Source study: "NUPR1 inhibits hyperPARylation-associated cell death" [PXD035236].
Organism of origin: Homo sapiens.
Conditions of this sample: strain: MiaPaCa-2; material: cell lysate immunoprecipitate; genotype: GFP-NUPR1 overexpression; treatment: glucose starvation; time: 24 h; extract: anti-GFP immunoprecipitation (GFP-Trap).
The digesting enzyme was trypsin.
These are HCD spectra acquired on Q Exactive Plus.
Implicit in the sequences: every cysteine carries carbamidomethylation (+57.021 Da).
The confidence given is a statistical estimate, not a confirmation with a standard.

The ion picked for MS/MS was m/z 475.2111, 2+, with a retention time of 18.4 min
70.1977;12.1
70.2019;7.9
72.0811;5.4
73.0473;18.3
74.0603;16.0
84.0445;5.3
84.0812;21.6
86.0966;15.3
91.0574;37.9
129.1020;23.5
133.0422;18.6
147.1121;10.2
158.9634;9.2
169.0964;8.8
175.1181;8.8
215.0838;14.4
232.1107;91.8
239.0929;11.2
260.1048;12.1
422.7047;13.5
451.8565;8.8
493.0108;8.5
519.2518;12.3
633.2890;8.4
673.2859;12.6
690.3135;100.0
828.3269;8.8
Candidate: CVGNSQER
Assignment confidence: 0.99
Other contenders: none in contention
Formula: C35H60N14O15S
Monoisotopic mass: 948.4083 Da
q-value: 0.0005
Organism: Homo sapiens
Order not shown by the fragments: C1-V2, S5-E7
Labelled peaks:
mz,ion
72.0811,imm(V)
84.0445,imm(E-H2O)
133.0422,a1
175.1181,y1
232.1107,a2
260.1048,b2
519.2518,y4
633.2890,y5
673.2859,y6-NH3
690.3135,y6